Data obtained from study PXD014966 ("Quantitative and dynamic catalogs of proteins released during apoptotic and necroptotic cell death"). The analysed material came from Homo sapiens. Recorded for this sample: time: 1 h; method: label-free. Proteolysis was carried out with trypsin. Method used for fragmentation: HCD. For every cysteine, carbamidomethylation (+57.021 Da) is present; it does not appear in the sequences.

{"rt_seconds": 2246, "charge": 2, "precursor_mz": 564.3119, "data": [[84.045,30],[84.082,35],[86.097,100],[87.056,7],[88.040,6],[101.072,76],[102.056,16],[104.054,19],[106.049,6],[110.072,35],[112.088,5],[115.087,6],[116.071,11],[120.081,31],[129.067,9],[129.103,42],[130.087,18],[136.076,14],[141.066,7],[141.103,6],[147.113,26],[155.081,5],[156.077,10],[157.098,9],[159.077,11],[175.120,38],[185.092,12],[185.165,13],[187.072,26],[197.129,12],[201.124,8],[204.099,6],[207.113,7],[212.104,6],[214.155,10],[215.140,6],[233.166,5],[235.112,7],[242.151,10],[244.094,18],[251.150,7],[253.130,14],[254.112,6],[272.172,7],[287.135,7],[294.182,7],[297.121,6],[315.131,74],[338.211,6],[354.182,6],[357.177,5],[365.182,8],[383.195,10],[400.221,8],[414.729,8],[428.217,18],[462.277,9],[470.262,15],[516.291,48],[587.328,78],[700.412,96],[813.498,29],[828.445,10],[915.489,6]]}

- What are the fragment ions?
  m/z 84.045: imm. Q-NH3
m/z 86.097: imm. L/I
m/z 87.056: imm. N
m/z 88.040: imm. D
m/z 101.072: imm. Q
m/z 112.088: imm. R-NH3
m/z 129.067: int. AG
m/z 159.077: a2+
m/z 175.120: y1+
m/z 187.072: b2+
m/z 214.155: int. QI-CO
m/z 242.151: int. QI
m/z 244.094: int. DQ
m/z 287.135: a3+
m/z 297.121: b3-H2O+
m/z 315.131: b3+
m/z 357.177: int. DQI
m/z 400.221: a4+
m/z 428.217: b4+
m/z 470.262: int. DQIL
m/z 516.291: y5+
m/z 587.328: y6+
m/z 700.412: y7+
m/z 813.498: y8+

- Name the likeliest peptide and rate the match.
  ADQILAGNAVR (confidence 0.99)

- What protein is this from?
  Bystin (BYSL, Q13895), residues 20 to 30.

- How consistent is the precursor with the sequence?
  The deviation from the calculated m/z of 564.3120 is -0.2 ppm.

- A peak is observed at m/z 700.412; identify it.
  Ion: y7+. m/z: 700.412. Corresponds to the last 7 residues (LAGNAVR), charge 1+.

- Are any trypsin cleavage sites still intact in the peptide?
  Count: 0.